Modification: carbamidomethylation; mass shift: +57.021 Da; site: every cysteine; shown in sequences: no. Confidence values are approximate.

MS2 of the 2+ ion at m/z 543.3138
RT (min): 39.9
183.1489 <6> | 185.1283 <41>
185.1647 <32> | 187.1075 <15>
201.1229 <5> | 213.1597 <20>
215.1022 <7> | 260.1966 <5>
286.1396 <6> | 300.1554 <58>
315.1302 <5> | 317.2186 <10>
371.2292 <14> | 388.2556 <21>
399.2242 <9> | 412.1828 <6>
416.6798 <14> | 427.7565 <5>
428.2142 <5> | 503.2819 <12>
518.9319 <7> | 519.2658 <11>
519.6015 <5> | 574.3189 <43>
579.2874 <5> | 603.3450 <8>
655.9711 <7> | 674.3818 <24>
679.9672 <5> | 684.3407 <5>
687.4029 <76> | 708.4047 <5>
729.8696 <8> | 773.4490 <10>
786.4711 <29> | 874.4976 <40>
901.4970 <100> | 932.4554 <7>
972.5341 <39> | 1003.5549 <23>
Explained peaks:
- 185.13: b2+
- 185.16: internal-VL-CO
- 187.11: internal-DV-CO
- 213.16: internal-VL
- 215.10: internal-DV
- 260.20: y2+
- 286.14: internal-ADV
- 300.16: b3+
- 315.13: internal-ADAG
- 317.22: y3+
- 371.23: y4-NH3+
- 388.26: y4+
- 399.22: b4+
- 503.28: y5+
- 574.32: y6+
- 687.40: y7+
- 786.47: y8+
- 901.50: y9+
- 972.53: y10+
Call: LADVLADAGLK (0.99)
Modified residues: none
Monoisotopic mass: 1084.6128 Da
Precursor mass error: +0.2 ppm
Cleavages seen: 9 of 10
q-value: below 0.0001
From protein: Nitrate reductase [NADPH] (CTHT_0018340, G0S2S8)
Organism: Chaetomium thermophilum
Precursor neutral mass: 1084.613 Da

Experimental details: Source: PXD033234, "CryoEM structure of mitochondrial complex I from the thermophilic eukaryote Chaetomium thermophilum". The biological source of the sample is Thermochaetoides thermophila. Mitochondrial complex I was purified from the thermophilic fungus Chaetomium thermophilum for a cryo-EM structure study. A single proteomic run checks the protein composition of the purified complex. Recorded for this sample: material: purified mitochondrial complex I. Proteolysis was carried out with trypsin. Tandem mass spectra were obtained on Orbitrap Fusion Lumos by means of HCD fragmentation.